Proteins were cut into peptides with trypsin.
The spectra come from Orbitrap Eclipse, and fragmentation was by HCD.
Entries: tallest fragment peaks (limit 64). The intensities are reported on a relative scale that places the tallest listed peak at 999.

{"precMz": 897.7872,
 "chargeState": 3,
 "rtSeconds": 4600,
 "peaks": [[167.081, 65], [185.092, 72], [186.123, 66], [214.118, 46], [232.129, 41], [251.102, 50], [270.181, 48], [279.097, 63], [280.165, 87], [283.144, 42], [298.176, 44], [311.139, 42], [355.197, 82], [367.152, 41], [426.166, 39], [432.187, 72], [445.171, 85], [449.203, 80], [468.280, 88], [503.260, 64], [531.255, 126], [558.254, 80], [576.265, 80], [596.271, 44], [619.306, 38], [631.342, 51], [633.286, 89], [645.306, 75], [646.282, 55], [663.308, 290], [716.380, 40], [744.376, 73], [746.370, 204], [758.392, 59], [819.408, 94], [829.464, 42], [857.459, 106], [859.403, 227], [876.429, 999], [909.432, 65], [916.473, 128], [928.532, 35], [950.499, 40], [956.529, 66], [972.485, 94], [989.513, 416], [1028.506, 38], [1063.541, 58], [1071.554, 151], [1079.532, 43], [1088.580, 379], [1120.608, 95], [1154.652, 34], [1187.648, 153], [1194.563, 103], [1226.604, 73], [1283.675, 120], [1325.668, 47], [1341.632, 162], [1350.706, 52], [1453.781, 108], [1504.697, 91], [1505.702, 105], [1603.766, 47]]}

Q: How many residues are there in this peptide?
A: It has 24 residues.

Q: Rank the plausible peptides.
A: YDPSIGIYGLDFYVVLGRPGYNVN (confidence 99%)

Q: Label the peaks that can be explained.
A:
internal-PS-H2O: 167.081
internal-PS: 185.092
y2-H2O: 214.118
y2: 232.129
a2: 251.102
internal-VLG: 270.181
b2: 279.097
internal-PSI-H2O: 280.165
internal-FY-CO: 283.144
internal-PSI: 298.176
internal-FY: 311.139
internal-PSIG: 355.197
internal-DFY: 426.166
internal-PGYN: 432.187
b4-H2O: 445.171
internal-YGLD: 449.203
internal-PSIGI: 468.280
internal-PGYNV: 531.255
b5-H2O: 558.254
b5: 576.265
internal-PSIGIY: 631.342
b6: 633.286
y6-NH3: 646.282
y6: 663.308
b7: 746.370
y7: 819.408
y8-NH3: 859.403
y8: 876.429
b8: 909.432
y9-NH3: 972.485
y9: 989.513
b19 2+: 1063.541
y10-NH3: 1071.554
b10: 1079.532
y10: 1088.580
y11: 1187.648
b11: 1194.563
b12: 1341.632
y12: 1350.706
b13: 1504.697
b13 13C: 1505.702
b14: 1603.766

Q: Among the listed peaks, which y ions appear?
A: y2, y6, y7, y8, y9, y10, y11 and y12.